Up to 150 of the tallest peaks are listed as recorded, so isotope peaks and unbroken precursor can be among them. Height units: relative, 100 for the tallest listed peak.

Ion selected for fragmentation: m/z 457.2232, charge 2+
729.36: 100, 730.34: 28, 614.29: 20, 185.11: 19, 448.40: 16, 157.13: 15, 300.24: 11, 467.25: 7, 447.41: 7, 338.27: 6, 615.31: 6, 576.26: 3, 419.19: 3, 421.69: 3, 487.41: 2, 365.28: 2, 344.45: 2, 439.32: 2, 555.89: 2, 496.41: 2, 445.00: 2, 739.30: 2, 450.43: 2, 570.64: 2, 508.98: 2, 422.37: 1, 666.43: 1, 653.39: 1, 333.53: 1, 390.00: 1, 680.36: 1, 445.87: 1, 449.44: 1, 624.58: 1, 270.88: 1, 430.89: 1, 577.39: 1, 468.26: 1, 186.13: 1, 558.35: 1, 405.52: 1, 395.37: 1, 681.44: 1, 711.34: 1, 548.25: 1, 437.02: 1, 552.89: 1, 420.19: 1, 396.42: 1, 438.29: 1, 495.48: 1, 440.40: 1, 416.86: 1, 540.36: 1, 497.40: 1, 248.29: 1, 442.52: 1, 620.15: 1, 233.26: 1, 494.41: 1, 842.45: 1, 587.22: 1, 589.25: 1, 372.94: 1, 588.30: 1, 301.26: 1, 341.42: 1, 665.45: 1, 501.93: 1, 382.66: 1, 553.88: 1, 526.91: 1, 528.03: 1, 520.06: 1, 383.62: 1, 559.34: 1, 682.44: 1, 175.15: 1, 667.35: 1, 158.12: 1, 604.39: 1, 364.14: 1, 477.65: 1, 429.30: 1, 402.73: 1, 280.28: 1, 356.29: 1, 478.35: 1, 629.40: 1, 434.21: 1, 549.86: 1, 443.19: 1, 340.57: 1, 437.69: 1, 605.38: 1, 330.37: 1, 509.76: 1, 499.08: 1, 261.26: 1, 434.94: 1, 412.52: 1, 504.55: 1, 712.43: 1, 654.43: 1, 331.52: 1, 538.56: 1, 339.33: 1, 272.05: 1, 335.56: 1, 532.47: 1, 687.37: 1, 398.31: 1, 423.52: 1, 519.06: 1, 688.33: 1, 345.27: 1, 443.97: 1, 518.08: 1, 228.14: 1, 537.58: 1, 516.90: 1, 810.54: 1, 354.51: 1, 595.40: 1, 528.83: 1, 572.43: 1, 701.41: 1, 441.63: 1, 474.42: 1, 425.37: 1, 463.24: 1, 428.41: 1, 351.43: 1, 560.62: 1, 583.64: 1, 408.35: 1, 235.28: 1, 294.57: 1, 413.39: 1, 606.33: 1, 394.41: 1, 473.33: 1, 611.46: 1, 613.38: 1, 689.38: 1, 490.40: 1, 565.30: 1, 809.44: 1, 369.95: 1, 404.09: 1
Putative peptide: ALDFEYR
How sure: 99%
Calculated monoisotopic mass: 912.4341 Da; Precursor error: -2.5 ppm; Explained intensity: 70%; Backbone bonds with an ion: 5 of 6; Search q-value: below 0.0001; Source protein: Inactive hydroxysteroid dehydrogenase-like protein 1 (CGI_10001310, K1PEM6); Protein positions: 293-299; Taxon: Magallana gigas; Residues the ladder does not order: Y6-R7
Fragment matches: 338.27 y2 +YR; 467.25 y3 +E; 614.29 y4 +F; 729.36 y5 +D; 365.28 y5(2+); 421.69 y6(2+) +L; 185.11 b2 +AL; 300.24 b3 +D; 447.41 b4 +F; 576.26 b5 +E; 419.19 a4; 157.13 a2 or y1-H2O; 448.40 prec-H2O(2+); 468.26 y3+i; 577.39 b5+i; 615.31 y4+i; 730.34 y5+i

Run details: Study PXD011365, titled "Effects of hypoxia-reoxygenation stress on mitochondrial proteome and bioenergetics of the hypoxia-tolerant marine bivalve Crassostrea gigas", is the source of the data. The sample derives from Magallana gigas. The sample: material: gill mitochondria; extract: phosphoprotein-enriched mitochondrial proteins. Proteins were subjected to digestion with trypsin. Fragment m/z values are accurate only to about 0.5.